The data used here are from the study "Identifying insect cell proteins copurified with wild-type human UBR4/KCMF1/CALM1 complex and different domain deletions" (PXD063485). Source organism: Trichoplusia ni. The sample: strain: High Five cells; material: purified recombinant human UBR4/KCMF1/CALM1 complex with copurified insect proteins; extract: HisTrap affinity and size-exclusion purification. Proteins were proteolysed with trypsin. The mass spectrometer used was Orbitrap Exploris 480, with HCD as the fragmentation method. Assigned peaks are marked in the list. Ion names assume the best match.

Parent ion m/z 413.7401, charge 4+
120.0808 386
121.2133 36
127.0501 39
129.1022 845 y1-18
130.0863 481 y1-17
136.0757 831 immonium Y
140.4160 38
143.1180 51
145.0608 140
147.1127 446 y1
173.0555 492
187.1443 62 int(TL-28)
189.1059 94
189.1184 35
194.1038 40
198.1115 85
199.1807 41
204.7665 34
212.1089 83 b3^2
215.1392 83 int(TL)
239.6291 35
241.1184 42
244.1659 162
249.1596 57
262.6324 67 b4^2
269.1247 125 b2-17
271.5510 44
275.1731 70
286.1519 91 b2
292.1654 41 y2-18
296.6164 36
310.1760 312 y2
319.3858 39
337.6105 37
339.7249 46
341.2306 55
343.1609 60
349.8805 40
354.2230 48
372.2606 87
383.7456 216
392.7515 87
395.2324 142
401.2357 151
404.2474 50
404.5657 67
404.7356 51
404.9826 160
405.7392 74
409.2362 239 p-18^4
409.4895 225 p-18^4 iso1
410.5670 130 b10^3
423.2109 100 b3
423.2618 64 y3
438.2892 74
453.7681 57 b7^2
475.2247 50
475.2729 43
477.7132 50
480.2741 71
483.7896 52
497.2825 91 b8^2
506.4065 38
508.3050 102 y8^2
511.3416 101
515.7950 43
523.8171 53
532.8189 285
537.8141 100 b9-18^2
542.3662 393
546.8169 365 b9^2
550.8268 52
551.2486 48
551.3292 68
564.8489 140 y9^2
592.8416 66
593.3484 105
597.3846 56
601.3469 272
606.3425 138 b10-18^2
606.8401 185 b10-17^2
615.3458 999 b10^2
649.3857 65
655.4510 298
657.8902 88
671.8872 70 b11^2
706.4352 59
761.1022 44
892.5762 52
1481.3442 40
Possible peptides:
1. ERHTLLRSVHIYK, probability 99%
Mods: none
Chemical formula: C74H122N24O19
Share of listed intensity explained: 52%
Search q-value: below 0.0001
Measured neutral mass: 1650.931 Da
Order not fixed by the main ion series: E1-R2, L6-R7